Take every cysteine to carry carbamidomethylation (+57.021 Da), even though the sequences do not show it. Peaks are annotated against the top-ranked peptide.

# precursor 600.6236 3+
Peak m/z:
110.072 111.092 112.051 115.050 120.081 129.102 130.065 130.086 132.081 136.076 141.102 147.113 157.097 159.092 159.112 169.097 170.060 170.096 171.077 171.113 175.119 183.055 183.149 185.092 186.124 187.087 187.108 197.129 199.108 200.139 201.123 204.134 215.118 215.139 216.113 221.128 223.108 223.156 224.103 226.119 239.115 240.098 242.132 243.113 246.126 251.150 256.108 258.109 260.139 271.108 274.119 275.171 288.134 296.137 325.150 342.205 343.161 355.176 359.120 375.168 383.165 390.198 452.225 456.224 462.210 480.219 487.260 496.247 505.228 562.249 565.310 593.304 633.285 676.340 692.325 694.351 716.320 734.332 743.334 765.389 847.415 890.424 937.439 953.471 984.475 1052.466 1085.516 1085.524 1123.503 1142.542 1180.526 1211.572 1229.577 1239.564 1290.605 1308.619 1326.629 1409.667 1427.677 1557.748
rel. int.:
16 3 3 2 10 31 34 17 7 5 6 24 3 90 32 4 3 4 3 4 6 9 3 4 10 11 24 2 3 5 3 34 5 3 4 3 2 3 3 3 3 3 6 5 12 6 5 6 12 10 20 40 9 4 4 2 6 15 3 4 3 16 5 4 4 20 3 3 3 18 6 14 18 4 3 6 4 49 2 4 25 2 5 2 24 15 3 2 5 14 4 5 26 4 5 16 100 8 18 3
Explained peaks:
m/z 1326.629: y14
m/z 159.092: imm W
m/z 734.332: y8
m/z 275.171: y3
m/z 204.134: y2
m/z 159.112: a2
m/z 129.102: y1-H2O
m/z 1229.577: y13
m/z 847.415: y9
m/z 187.108: b2
m/z 147.113: y1
m/z 984.475: y10
m/z 274.119: internal-SW
m/z 480.219: internal-PSGTH
m/z 1427.677: y15
m/z 633.285: y7
m/z 562.249: y6
m/z 130.086: y1-NH3
m/z 1308.619: y14-H2O
m/z 110.072: imm H
m/z 390.198: y4
m/z 355.176: b3-H2O
m/z 593.304: internal-PSGTHI
m/z 1142.542: y12
m/z 246.126: internal-SW-CO
m/z 260.139: internal-WT-CO
m/z 187.087: y4-NH3^2+
m/z 186.124: y2-H2O
m/z 288.134: internal-WT
m/z 1409.667: y15-H2O
m/z 251.150: internal-HI
m/z 343.161: internal-TPSG
m/z 1211.572: y13-H2O
m/z 256.108: internal-SW-H2O
m/z 171.113: internal-TP-CO
m/z 296.137: internal-GTH
m/z 375.168: internal-SWT
m/z 185.092: internal-PS
m/z 716.320: y8-H2O
m/z 456.224: b4-H2O
m/z 169.097: b2-H2O
m/z 157.097: internal-PS-CO
m/z 383.165: internal-SGTH
m/z 223.156: internal-HI-CO
m/z 505.228: y5
m/z 199.108: internal-TP
m/z 215.139: internal-IT
m/z 239.115: internal-TH
m/z 359.120: internal-AGDD
m/z 197.129: internal-IT-H2O
m/z 1085.524: y11
Candidate: VSWTPSGTHITAGDDAGK
Est. probability: 99%
Chemical formula: C77H118N22O28
Intensity explained: 77%

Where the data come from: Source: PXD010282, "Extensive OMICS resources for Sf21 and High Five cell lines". The study's record names Spodoptera frugiperda and Trichoplusia ni. Sample details: strain: Sf21; material: cells; extract: tryptic peptides, high pH reversed-phase prefractionated; method: MaxQuant Andromeda peak list, HCD FTMS. Digested with trypsin. Where isotope peaks gave a fragment's charge, it was converted to its singly charged m/z.